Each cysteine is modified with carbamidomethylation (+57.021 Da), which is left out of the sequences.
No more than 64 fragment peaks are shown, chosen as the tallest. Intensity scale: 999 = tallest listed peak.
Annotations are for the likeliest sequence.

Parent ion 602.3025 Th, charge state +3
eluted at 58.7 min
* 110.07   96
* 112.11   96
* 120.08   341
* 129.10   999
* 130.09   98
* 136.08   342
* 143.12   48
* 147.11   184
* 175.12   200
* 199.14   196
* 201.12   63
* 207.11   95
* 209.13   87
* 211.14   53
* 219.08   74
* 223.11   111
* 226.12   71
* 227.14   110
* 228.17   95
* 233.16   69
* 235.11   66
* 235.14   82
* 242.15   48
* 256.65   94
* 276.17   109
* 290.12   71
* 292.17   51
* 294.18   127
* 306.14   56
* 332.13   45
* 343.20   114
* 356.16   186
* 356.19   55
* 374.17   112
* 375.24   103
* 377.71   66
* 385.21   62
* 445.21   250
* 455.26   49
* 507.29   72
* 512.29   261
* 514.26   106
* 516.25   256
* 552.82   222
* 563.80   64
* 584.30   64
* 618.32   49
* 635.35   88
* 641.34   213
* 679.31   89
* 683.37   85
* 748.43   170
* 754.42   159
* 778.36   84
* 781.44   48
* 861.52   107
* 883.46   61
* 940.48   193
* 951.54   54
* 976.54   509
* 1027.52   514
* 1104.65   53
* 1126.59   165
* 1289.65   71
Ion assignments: 175.12 [y1+ +R], 276.17 [y2+ +T], 375.24 [y3+ +V], 512.29 [y4+ +H], 256.65 [y4++], 641.34 [y5+ +E], 754.42 [y6+ +L], 377.71 [y6++], 883.46 [y7+ +E], 940.48 [y8+ +G], 1027.52 [y9+ +S], 514.26 [y9++], 1126.59 [y10+ +V], 563.80 [y10++], 1289.65 [y11+ +Y], 374.17 [b3+ +[Acetyl]-ISM], 445.21 [b4+ +A], 516.25 [b5+ +A], 679.31 [b6+ +Y], 356.16 [b3-H2O+], 201.12 [VT internal], 207.11 [AY-CO internal], 219.08 [SM internal], 235.11 [AY internal], 290.12 [SMA internal], 306.14 [AAY internal], 110.07 [immonium H], 136.08 [immonium Y]
Top hit: [Acetyl]-ISMAAYVSGELEHVTR, 99%
PTMs: acetylation on the N-terminus | Molecular formula: C78H125N21O26S | Calculated mass: 1803.8825 Da | Protein: ATP-dependent 6-phosphofructokinase, liver type (PFKL, P17858) | Location: 756-771 | Taxon: Homo sapiens | Neutral mass: 1803.886 Da | Residues the ladder does not order: I1-M3

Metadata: This sample is of Homo sapiens origin. Sample conditions: clinical group: histologically normal; time: adult; material: B cells; extract: SDS-PAGE gel protein fractionation; method: gel fractionation, LTQ Orbitrap Elite; fraction: 21. enzyme=trypsin. The technique used to fragment the peptides was HCD.